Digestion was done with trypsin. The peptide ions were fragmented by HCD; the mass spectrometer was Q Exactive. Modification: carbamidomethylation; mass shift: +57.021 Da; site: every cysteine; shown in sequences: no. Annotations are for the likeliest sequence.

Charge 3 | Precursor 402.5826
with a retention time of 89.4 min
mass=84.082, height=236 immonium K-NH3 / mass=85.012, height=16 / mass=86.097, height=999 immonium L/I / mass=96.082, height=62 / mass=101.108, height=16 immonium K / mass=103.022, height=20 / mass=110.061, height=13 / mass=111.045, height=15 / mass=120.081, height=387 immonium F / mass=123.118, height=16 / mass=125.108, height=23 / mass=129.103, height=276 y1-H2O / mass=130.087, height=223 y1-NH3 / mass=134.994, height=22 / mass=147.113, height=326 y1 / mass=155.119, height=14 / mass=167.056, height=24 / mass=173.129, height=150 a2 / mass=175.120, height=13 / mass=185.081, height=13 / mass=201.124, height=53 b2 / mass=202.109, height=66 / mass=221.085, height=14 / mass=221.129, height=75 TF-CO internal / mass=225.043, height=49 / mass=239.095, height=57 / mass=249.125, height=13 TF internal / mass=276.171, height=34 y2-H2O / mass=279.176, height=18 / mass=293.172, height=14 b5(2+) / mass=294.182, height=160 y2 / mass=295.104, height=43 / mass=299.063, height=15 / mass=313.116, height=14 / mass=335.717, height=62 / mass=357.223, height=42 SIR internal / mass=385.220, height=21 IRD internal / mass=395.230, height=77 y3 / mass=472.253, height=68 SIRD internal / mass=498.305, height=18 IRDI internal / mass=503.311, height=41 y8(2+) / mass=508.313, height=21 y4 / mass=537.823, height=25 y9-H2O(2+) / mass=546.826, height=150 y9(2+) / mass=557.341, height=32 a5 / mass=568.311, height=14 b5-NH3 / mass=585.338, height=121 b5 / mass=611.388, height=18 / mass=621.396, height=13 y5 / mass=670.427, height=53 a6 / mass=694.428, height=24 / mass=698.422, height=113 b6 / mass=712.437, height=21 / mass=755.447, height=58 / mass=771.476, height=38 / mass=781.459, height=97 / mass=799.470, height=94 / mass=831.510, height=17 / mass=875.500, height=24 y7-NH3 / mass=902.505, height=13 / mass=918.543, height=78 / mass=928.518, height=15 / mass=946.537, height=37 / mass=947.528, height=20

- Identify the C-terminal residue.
  That is lysine (K).

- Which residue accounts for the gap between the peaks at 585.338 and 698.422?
  That is a gap of 113.084, so it matches leucine or isoleucine (L/I) (residue mass 113.084).

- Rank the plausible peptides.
  LSIRDILTFK
P(correct): 99%

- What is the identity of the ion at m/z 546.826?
  The signal at m/z 546.826 corresponds to y9(2+), namely the last 9 residues (SIRDILTFK), charge 2+.